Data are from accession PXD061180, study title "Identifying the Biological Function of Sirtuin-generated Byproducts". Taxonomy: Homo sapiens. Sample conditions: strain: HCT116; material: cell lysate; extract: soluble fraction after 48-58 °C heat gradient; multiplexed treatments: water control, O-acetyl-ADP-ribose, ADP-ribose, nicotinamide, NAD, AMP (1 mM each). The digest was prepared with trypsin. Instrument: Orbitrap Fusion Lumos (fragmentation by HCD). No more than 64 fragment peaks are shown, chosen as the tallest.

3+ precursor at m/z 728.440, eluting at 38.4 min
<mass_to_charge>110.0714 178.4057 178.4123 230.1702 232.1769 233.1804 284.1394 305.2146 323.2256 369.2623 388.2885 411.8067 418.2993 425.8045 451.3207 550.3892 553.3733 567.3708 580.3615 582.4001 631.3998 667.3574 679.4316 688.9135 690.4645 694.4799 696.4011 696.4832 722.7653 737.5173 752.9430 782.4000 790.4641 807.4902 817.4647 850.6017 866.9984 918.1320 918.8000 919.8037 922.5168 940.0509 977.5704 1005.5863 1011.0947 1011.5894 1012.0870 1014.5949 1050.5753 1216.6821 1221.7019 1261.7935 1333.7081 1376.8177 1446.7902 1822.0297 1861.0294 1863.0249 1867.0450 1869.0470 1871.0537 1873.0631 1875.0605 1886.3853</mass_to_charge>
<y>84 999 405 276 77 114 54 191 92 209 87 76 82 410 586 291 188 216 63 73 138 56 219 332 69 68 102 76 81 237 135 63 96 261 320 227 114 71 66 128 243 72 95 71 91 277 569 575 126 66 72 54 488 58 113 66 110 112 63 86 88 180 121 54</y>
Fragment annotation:
m/z 284.1394: internal-PW
m/z 305.2146: tag ion
m/z 369.2623: b(1)^2
m/z 425.8045: b(2)^2
m/z 451.3207: y(1)
m/z 550.3892: y(2)
m/z 567.3708: b(4)^2
m/z 631.3998: b(5)^2
m/z 667.3574: y(8)^2
m/z 679.4316: y(3)
m/z 688.9135: b(6)^2
m/z 722.7653: parent-17^3
m/z 737.5173: b(1)
m/z 752.9430: b(7)^2
m/z 790.4641: y(4)-17
m/z 807.4902: y(4)
m/z 817.4647: b(8)^2
m/z 850.6017: b(2)
m/z 866.9984: b(9)^2
m/z 922.5168: y(5)
m/z 1050.5753: y(6)
m/z 1261.7935: b(5)
m/z 1333.7081: y(8)
m/z 1376.8177: b(6)
m/z 1446.7902: y(9)
Candidate: [+304.2071]-K[+304.2071]LPWQDQEVK[+304.2071] (very strong)
Modifications: a TMTpro tag on the N-terminus, a TMTpro tag on K1 and a TMTpro tag on K10; Bond coverage: 8 of 9; Protein's organism: Homo sapiens; Observed mass: 2182.298 Da